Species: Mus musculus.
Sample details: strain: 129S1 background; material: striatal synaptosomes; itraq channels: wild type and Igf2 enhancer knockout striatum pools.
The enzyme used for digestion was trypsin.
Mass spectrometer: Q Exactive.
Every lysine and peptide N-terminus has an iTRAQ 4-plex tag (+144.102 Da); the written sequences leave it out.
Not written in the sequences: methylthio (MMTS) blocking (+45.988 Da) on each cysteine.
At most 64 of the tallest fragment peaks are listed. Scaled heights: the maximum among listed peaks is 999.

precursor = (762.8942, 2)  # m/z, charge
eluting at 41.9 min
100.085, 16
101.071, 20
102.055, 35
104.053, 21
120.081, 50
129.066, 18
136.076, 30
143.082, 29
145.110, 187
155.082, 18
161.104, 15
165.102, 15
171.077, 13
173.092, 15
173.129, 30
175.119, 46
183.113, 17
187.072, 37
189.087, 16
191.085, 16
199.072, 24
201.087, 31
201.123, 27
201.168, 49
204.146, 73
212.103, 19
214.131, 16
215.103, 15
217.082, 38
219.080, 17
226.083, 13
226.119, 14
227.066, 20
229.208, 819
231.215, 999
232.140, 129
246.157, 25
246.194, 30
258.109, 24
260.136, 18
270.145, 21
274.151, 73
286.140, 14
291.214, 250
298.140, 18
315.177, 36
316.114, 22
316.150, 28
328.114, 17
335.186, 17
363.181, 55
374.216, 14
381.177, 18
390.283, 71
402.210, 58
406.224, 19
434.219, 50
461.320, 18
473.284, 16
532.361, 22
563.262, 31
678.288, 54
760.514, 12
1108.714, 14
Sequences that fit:
1) SMAEDTVDAAVK	99%
Mods: only the fixed ones; Elemental formula: C58[13C]6H109N15[15N]2O23S; Calculated monoisotopic mass: 1523.7745 Da; Bond coverage: 9 of 11; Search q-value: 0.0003; Taxon: Mus musculus; Neutral mass: 1523.774 Da
Peak identities:
100.085, 16 = n/a
101.071, 20 = n/a
102.055, 35 = imm(E)
104.053, 21 = imm(M)
120.081, 50 = n/a
129.066, 18 = n/a
136.076, 30 = n/a
143.082, 29 = n/a
145.110, 187 = cleaved tag
155.082, 18 = n/a
161.104, 15 = n/a
165.102, 15 = n/a
171.077, 13 = n/a
173.092, 15 = n/a
173.129, 30 = n/a
175.119, 46 = n/a
183.113, 17 = n/a
187.072, 37 = n/a
189.087, 16 = n/a
191.085, 16 = n/a
199.072, 24 = n/a
201.087, 31 = n/a
201.123, 27 = n/a
201.168, 49 = n/a
204.146, 73 = a1
212.103, 19 = n/a
214.131, 16 = n/a
215.103, 15 = n/a
217.082, 38 = n/a
219.080, 17 = n/a
226.083, 13 = n/a
226.119, 14 = n/a
227.066, 20 = n/a
229.208, 819 = n/a
231.215, 999 = n/a
232.140, 129 = b1
246.157, 25 = n/a
246.194, 30 = n/a
258.109, 24 = internal DAA
260.136, 18 = n/a
270.145, 21 = n/a
274.151, 73 = n/a
286.140, 14 = internal VDA
291.214, 250 = y1
298.140, 18 = internal DTV-H2O
315.177, 36 = n/a
316.114, 22 = internal AED
316.150, 28 = internal DTV
328.114, 17 = n/a
335.186, 17 = a2
363.181, 55 = b2
374.216, 14 = n/a
381.177, 18 = n/a
390.283, 71 = y2
402.210, 58 = n/a
406.224, 19 = a3
434.219, 50 = b3
461.320, 18 = y3
473.284, 16 = n/a
532.361, 22 = y4
563.262, 31 = b4
678.288, 54 = b5
760.514, 12 = n/a
1108.714, 14 = n/a